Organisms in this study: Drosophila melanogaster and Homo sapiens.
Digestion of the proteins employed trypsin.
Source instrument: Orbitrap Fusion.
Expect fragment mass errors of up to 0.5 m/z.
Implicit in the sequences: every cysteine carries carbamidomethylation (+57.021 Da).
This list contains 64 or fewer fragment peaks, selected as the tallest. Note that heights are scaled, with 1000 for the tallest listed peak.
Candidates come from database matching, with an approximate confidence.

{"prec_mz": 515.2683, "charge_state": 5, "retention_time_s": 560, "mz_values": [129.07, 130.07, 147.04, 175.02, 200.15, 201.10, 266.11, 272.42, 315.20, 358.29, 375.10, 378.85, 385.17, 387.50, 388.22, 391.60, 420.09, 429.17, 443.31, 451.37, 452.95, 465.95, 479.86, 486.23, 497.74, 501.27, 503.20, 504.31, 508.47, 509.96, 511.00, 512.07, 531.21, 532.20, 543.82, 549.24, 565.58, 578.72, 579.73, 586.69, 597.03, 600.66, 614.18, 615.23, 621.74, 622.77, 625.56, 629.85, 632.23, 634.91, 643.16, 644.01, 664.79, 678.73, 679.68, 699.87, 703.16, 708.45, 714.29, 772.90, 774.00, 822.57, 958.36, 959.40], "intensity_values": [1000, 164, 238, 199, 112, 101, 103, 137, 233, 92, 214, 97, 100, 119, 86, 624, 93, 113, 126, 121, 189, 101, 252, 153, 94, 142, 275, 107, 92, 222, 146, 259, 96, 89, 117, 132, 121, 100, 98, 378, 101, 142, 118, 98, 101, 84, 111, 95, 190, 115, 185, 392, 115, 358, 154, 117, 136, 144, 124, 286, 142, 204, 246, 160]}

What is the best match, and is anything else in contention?
* KSADKENGVVEEEAKPSTETKPAK: 0.99

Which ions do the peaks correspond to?
ion	m/z
y1-H2O	129.07
y1	147.04
y3	315.20
y4	443.31
y9^2	479.86
b12-H2O^2 or y12-H2O^2	634.91
y12^2 or b12^2	644.01
y13^2 or b13^2	708.45
y14^2	772.90
y15^2	822.57
y9	958.36
y9 iso1	959.40

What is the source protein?
Recombination repair protein 1 (Rrp1, P27864, Drosophila melanogaster), residues 326 to 349.